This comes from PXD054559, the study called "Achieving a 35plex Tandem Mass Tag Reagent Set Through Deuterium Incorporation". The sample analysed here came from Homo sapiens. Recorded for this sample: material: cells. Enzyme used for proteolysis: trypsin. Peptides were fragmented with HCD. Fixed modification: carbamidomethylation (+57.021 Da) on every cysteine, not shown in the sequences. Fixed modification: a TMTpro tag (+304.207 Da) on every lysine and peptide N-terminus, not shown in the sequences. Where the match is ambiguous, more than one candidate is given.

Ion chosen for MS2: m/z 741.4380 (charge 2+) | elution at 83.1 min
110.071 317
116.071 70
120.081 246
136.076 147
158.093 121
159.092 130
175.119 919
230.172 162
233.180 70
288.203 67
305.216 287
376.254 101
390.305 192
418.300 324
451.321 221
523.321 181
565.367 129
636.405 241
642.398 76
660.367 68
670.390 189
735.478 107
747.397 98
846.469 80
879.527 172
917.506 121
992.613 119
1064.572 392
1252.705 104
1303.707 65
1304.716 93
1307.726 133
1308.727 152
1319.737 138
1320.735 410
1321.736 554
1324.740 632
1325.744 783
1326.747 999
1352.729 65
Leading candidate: IFAVSGLISDR (0.99)
Mods: only the fixed ones
Calculated mass: 1480.8574 Da
Backbone bonds with an ion: 8 of 10
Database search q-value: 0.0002
Measured neutral mass: 1480.861 Da
Order not fixed by the main ion series: I8-D10
Fragment assignments:
| m/z | ion |
|---|---|
| 175.119 | y1 |
| 660.367 | y6 |
| 747.397 | y7 |
| 846.469 | y8 |
| 917.506 | y9 |
| 1064.572 | y10 |
| 418.300 | b1 |
| 565.367 | b2 |
| 636.405 | b3 |
| 735.478 | b4 |
| 879.527 | b6 |
| 992.613 | b7 |
| 158.093 | y1-NH3 |
| 390.305 | a1 |
| 120.081 | Imm-F |
| 305.216 | whole tag |